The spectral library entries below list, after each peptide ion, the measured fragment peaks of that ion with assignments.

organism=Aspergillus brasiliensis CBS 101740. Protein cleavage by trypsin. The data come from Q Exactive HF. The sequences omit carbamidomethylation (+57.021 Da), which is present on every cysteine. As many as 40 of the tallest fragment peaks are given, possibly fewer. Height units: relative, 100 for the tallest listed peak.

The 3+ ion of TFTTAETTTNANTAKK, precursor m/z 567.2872
221.129 [100] "a2+"
397.209 [58]
234.145 [51]
129.102 [39] "y1-H2O+"
136.075 [26]
180.101 [24]
249.124 [21] "b2+"
1049.558 [20] "y10+"
847.462 [18] "y8+"
892.387 [17]
147.113 [17] "y1+"
185.092 [16]
948.514 [16] "y9+"
120.081 [16] "Imm-F"
334.178 [15]
746.412 [15] "y7+"
216.134 [13]
874.444 [13]
130.087 [13] "y1-NH3+"
1005.470 [12]
1178.604 [10] "y11+"
171.114 [10]
779.298 [9]
535.784 [9]
302.133 [9] "TAE internal"
479.247 [9]
203.102 [8]
421.209 [8] "FTTA internal"
632.373 [8] "y6+"
468.244 [8]
256.128 [7]
201.085 [7]
549.301 [7]
561.341 [7] "y5+"
214.221 [7]
650.246 [7]
175.107 [7]
176.107 [7]
745.399 [7]
403.186 [6] "TTAE internal"
Posterior probability: 99%